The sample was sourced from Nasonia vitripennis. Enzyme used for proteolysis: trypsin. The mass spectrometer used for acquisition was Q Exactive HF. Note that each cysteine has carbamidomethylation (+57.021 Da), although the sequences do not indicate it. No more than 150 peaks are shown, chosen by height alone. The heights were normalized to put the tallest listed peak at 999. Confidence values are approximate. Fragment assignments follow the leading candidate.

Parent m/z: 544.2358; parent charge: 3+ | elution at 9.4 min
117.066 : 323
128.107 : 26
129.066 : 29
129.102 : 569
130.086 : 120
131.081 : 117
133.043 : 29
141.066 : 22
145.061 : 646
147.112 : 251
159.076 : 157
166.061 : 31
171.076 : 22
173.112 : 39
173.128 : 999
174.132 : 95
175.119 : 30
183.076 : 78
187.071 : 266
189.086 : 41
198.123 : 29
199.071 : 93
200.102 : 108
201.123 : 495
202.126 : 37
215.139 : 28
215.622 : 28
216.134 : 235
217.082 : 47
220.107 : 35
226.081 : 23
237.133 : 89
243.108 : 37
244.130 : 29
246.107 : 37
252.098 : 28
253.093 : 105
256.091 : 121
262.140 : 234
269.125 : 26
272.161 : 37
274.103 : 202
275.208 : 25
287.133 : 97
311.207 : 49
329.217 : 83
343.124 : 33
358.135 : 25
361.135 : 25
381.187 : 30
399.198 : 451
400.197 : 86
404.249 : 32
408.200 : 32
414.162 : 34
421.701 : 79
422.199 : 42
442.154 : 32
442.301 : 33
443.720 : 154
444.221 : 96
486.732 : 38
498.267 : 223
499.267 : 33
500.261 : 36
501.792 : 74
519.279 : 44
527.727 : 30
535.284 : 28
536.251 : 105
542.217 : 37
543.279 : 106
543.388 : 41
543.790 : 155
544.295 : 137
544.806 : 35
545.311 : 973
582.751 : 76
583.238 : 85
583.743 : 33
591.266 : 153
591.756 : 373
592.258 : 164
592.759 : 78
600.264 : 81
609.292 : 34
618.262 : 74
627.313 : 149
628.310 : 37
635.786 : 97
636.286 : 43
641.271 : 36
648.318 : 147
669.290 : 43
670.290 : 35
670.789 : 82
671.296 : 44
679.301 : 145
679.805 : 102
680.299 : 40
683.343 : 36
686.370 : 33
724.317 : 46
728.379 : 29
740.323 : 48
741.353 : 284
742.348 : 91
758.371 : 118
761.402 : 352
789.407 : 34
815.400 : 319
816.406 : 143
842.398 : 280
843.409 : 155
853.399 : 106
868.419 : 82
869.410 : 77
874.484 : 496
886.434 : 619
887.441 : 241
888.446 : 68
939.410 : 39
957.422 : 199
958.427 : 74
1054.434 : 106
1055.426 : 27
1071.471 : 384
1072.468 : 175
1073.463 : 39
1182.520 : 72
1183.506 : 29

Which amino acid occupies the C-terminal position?
Residue: lysine (K).

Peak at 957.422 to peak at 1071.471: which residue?
The match is asparagine (N): gap 114.049, residue mass 114.043.

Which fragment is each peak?
* 147.112 = y1
* 262.140 = y2
* 399.198 = y3
* 200.102 = y3++
* 498.267 = y4
* 627.313 = y5
* 741.353 = y6
* 842.398 = y7
* 421.701 = y7++
* 957.422 = y8
* 1071.471 = y9
* 600.264 = y10++
* 635.786 = y11++
* 679.301 = y12++
* 145.061 = b2
* 274.103 = b3
* 361.135 = b4
* 129.102 = y1-H2O
* 130.086 = y1-NH3
* 244.130 = y2-H2O
* 381.187 = y3-H2O
* 609.292 = y5-H2O
* 724.317 = y6-NH3
* 939.410 = y8-H2O
* 1054.434 = y9-NH3
* 527.727 = y9-NH3++
* 591.266 = y10-H2O++
* 591.756 = y10-NH3++
* 670.789 = y12-NH3++
* 256.091 = b3-H2O
* 343.124 = b4-H2O
* 414.162 = b5-H2O
* 542.217 = b6-H2O
* 117.066 = a2
* 246.107 = a3
* 131.081 = SA-CO internal
* 141.066 = SA-H2O internal
* 159.076 = SA internal
* 187.071 = GE internal
* 189.086 = ES-CO internal
* 199.071 = ES-H2O internal
* 217.082 = ES internal
* 237.133 = VH internal
* 243.108 = QN internal
* 253.093 = HD internal
* 269.125 = SAQ-H2O internal
* 287.133 = SAQ internal
* 358.135 = QND internal
* 422.199 = y7++ isotope
* 499.267 = y4 isotope
* 592.258 = y10-NH3++ isotope
* 592.759 = y10-NH3++ 2nd isotope
* 636.286 = y11++ isotope
* 671.296 = y12-NH3++ isotope
* 679.805 = y12++ isotope
* 958.427 = y8 isotope
* 1072.468 = y9 isotope
* 1073.463 = y9 2nd isotope

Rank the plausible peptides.
SGESAQNDTNEVHDK
Match probability: 0.99

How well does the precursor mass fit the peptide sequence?
The deviation from the calculated m/z of 544.2362 is -0.7 ppm.